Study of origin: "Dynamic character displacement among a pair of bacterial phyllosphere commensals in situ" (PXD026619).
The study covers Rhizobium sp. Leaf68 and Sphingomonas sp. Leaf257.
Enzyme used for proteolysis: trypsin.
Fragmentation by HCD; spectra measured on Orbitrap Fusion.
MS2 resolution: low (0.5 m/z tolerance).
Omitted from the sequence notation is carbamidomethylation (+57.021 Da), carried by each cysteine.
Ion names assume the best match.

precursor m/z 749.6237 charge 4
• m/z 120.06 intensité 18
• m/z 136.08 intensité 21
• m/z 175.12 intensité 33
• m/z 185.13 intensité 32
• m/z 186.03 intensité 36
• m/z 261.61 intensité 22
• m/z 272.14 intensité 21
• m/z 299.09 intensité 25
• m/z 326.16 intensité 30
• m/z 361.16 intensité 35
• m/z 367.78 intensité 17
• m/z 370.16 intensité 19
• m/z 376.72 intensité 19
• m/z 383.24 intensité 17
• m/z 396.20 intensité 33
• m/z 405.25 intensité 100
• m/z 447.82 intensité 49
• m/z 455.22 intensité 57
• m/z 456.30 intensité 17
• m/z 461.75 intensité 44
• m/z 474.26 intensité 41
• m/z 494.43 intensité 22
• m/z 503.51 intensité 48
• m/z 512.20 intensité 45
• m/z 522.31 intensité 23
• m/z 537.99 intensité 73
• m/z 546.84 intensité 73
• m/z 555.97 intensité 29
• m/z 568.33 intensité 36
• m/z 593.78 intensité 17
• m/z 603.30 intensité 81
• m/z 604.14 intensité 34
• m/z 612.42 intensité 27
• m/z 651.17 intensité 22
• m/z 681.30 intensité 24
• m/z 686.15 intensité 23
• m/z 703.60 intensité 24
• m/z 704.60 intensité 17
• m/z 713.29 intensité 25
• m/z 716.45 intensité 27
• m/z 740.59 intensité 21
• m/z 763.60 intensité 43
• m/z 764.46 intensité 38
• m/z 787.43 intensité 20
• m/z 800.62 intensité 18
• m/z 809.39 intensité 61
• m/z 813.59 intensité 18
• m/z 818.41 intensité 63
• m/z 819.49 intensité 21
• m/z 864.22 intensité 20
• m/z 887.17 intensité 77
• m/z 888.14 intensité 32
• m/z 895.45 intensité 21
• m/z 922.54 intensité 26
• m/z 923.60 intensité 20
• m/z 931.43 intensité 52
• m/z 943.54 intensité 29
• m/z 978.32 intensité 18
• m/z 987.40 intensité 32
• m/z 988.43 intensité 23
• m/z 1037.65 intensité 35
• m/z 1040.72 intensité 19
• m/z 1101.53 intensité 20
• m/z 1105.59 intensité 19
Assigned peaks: 405.25: b7++ | 603.30: y5 | 887.17: y15++ | 809.39: b7 | 512.20: b9++ | 461.75: b8++ | 474.26: y4 | 1037.65: y18++ | 361.16: y3 | 604.14: y5 iso1 | 175.12: y1 | 987.40: y17++ | 326.16: b5++ | 943.54: y16++ | 555.97: b10++ | 716.45: y6 | 612.42: b11++ | 922.54: b8 | 713.29: y12++ | 686.15: b12++ or y18-H2O+++ | 522.31: b4 | 261.61: b4++ | 651.17: b17+++ or b5 | 136.08: b2++ | 272.14: y2-H2O | 787.43: y7 | 1040.72: b18++ | 376.72: b6++ | 120.06: imm(F) | 813.59: y14++
Sequence: RIHDETGLTSIFVTHDQEEALEIADR
Est. probability: 0.99
Competing matches: nothing close
Modified residues: none
Chemical formula: C128H203N37O46
Precursor error: -0.9 ppm
Explained intensity: 49%
Bond coverage: 18 of 25
Precursor neutral mass: 2994.466 Da
Order taken from the database: R1-I2, H3-D4, V13-T14, H15-E18, A24-D25